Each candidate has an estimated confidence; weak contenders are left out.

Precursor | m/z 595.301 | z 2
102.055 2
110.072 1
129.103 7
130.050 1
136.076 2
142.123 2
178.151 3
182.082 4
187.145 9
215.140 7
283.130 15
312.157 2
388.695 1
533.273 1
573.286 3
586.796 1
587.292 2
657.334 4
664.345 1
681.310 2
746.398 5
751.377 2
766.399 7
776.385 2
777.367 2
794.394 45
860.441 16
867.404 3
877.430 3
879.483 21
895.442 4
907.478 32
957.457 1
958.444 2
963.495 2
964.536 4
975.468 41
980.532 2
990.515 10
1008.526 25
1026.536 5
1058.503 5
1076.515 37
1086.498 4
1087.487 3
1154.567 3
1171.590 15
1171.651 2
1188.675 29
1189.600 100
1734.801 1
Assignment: LTDNGRHITY (confident)
Modifications: none; Elemental formula: C51H80N16O17; Theoretical neutral mass: 1188.5887 Da; Bonds covered: 8 of 9; Organism: Homo sapiens; Measured neutral mass: 1188.587 Da
Interpreted peaks:
* 110.072 = H immonium
* 136.076 = Y immonium
* 182.082 = y1+
* 187.145 = a2+
* 215.140 = b2+
* 283.130 = y2+
* 312.157 = b3-H2O+
* 388.695 = b7-H2O++
* 533.273 = y4+
* 586.796 = precursor-NH3++
* 657.334 = b6+
* 746.398 = y6+
* 766.399 = a7+
* 776.385 = b7-H2O+
* 777.367 = b7-NH3+
* 794.394 = b7+
* 860.441 = y7+
* 879.483 = a8+
* 907.478 = b8+
* 957.457 = y8-H2O+
* 958.444 = y8-NH3+
* 975.468 = y8+
* 980.532 = a9+
* 990.515 = b9-H2O+
* 1008.526 = b9+
* 1058.503 = y9-H2O+
* 1076.515 = y9+
* 1189.600 = precursor+

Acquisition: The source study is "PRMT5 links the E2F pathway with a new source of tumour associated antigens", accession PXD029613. Source organism: Homo sapiens. Sample conditions: strain: HCT116; material: colon cancer cells. Protease: none. Spectra were acquired on Orbitrap Fusion Lumos.